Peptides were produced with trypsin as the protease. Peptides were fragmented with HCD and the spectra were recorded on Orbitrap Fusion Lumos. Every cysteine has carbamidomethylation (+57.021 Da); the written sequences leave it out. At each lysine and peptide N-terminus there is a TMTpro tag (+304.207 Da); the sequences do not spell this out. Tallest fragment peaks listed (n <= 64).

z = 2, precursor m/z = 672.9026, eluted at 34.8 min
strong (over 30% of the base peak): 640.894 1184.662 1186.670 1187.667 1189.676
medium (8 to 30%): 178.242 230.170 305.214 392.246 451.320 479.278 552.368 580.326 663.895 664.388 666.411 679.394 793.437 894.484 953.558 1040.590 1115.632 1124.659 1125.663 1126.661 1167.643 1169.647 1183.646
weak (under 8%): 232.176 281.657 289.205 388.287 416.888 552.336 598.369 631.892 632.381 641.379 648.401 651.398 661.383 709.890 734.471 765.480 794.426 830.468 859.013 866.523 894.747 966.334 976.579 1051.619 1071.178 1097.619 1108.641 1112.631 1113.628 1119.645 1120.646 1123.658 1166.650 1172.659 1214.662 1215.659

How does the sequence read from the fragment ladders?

Given a precursor m/z of 672.9026 and a charge of 2+, the neutral mass equals 1343.791 Da.

With water plus a proton (19.018) as the starting point, the y ladder from the C-terminus reads:
y1 451.320: +432.302 = K(+304.21)
y2 552.368: +101.048 = T
y3 666.411: +114.043 = N
y4 765.480: +99.069 = V
y5 866.523: +101.043 = T
y6 953.558: +87.035 = S
From the final y ion to the full peptide (MH+): 391.24 = S with the terminal +304.21

b series, reading in from the N-terminus, initial value a proton (1.007):
b1 392.246: +391.239 = S with the terminal +304.21
b2 479.278: +87.032 = S
b3 580.326: +101.048 = T
b4 679.394: +99.068 = V
b5 793.437: +114.043 = N
b6 894.484: +101.047 = T
Going from the last b ion to the whole peptide (MH+ minus water): 432.30 = K(+304.21)

Answer: the peptide is SSTVNTK, with calculated mass 1343.791 Da.

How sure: almost certain
Ions assigned: 305.214 = tag ion, 392.246 = b(1), 451.320 = y(1), 479.278 = b(2), 552.336 = a(3), 552.368 = y(2), 580.326 = b(3), 648.401 = y(3)-H2O, 651.398 = a(4), 661.383 = b(4)-H2O, 663.895 = p-H2O++, 664.388 = p-NH3++, 666.411 = y(3), 679.394 = b(4), 765.480 = y(4), 793.437 = b(5), 866.523 = y(5), 894.484 = b(6), 953.558 = y(6)